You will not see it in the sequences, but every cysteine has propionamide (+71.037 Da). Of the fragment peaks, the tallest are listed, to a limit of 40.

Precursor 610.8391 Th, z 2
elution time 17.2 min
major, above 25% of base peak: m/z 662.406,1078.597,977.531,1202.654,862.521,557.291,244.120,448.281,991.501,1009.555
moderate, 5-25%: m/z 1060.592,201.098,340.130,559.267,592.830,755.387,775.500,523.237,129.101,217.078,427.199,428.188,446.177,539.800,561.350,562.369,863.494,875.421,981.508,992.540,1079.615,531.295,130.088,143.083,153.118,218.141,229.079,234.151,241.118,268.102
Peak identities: 129.101 [y1-H2O] | 130.088 [y1-NH3] | 143.083 [b2] | 448.281 [y4] | 531.295 [y10-NH3++] | 539.800 [y10++] | 559.267 [b6] | 561.350 [y5] | 662.406 [y6] | 755.387 [b8-H2O] | 775.500 [y7] | 862.521 [y8] | 1060.592 [y10-H2O] | 1078.597 [y10]
Assignment: AATDSLTLTLSK, almost certain
Modifications: none
Calculated monoisotopic mass: 1219.6660 Da
Error: -1.9 ppm
Cleavages seen: 6 of 11
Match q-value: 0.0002
Residues the ladder does not order: T3-D4, T9-K12

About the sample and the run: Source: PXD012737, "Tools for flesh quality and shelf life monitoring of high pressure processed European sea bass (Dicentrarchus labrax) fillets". Source organism: Dicentrarchus labrax. The sample: run type: pooled QC. The proteins underwent trypsin digestion. The spectra were recorded on TripleTOF 5600.